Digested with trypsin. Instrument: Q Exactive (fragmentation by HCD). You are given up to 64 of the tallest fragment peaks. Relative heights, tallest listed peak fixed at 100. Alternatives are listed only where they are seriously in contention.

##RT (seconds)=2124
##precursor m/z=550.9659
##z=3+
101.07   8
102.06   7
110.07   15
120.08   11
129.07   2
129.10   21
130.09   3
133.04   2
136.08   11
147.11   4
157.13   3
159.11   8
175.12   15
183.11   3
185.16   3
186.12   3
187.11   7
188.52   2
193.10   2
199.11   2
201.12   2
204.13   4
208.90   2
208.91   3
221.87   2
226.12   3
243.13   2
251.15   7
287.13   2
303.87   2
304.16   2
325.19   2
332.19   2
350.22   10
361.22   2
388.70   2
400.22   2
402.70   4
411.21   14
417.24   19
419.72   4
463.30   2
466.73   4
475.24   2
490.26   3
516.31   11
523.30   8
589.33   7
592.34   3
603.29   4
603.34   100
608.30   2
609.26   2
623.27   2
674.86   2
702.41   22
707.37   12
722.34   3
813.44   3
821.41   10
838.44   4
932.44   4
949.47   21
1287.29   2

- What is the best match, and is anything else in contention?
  {"VLHLEDNQVSVIER": 0.99}

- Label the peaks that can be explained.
  101.07 is immonium Q, 102.06 is immonium E, 110.07 is immonium H, 159.11 is int. VS-CO, 175.12 is y1+, 185.16 is a2+, 187.11 is int. VS, 243.13 is int. LE, 251.15 is int. LH, 287.13 is y2-NH3+, 304.16 is y2+, 350.22 is b3+, 400.22 is y3-NH3+, 402.70 is b7-NH3++, 411.21 is b7++, 417.24 is y3+, 463.30 is b4+, 466.73 is b8-NH3++, 475.24 is b8++, 516.31 is y4+, 592.34 is b5+, 603.34 is y5+, 702.41 is y6+, 707.37 is b6+, 813.44 is y7-NH3+, 821.41 is b7+, 932.44 is b8-NH3+, 949.47 is b8+

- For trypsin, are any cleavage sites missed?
  Count: 0.

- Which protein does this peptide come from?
  Slit homolog 3 protein (SLIT3, O75094), residues 89 to 102.

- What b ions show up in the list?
  b3, b4, b5, b6, b7 and b8.

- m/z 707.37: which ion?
  It is b6+ at m/z 707.37: the first 6 residues (VLHLED), charge 1+.